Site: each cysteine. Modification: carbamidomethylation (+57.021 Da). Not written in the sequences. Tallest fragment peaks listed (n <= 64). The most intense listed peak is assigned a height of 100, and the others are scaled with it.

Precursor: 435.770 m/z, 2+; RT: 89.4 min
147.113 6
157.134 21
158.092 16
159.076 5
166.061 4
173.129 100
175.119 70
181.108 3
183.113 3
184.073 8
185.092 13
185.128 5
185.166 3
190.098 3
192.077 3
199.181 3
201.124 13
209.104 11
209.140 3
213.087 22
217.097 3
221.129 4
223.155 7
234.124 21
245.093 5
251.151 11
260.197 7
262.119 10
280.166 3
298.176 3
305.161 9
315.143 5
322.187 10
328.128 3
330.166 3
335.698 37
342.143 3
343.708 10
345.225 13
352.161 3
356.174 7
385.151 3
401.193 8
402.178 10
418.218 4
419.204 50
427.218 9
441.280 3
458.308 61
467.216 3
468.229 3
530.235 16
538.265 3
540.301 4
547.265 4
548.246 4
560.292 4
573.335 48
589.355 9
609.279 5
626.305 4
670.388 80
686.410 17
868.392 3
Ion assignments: 157.134 -> a2, 686.410 -> y6, 343.708 -> y6²⁺, 589.355 -> y5, 260.197 -> y2, 147.113 -> y1, 185.128 -> b2
Candidate peptides:
#1 ALPSLELK: fairly high, 90%
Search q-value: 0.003 | Protein: ATP synthase subunit s, mitochondrial (Dmac2l, Q5XIM4) | Measured neutral mass: 869.525 Da

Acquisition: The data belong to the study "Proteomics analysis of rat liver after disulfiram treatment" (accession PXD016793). Species: Rattus norvegicus. Sample conditions: strain: Sprague-Dawley; material: liver; treatment: disulfiram; dose: 100 mg/kg body weight; medium: standard diet; time: 12 weeks. Enzyme used for proteolysis: trypsin. Measured on Q Exactive (HCD).